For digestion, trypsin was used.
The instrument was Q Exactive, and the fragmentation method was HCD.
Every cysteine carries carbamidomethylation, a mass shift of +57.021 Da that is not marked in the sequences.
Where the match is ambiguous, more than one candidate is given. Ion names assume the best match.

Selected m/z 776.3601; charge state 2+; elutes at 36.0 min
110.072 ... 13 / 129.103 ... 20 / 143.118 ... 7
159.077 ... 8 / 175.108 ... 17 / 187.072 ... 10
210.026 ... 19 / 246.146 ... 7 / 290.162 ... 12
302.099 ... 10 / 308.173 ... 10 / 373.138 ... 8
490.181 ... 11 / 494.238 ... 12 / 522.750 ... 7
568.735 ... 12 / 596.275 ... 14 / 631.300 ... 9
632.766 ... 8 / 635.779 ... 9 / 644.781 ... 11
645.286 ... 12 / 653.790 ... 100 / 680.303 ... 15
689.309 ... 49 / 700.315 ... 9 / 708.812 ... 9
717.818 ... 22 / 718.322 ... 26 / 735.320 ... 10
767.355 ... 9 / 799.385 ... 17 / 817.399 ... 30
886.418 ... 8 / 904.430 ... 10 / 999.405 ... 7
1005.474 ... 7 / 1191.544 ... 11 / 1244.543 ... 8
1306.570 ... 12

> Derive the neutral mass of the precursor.
Neutral mass = 2 × (m/z − 1.00728) = 1550.706 Da.

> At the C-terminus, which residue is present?
Valine (V).

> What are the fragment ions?
175.108 y2
246.146 y3
735.320 y8
1244.543 y13
308.173 b3
494.238 b5
631.300 b6
817.399 b8
904.430 b9
1005.474 b10
1191.544 b12
596.275 b12++
1306.570 b13
653.790 b13++
689.309 b14++
717.818 b15++
290.162 b3-H2O
700.315 b7-H2O
799.385 b8-H2O
886.418 b9-H2O
522.750 b11-H2O++
644.781 b13-H2O++
680.303 b14-H2O++
708.812 b15-H2O++
143.118 a2
767.355 prec-H2O++
159.077 int. TG
187.072 int. GE
302.099 int. GED
373.138 int. GEDA
110.072 Imm-H
645.286 b13-H2O++ isotope
718.322 b15++ isotope

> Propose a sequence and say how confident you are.
GIHGEHSVSTGEDAGV, 0.99

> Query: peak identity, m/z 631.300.
Identity of m/z 631.300: b6 - the first 6 residues (GIHGEH), charge 1+.

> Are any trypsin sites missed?
The peptide contains none.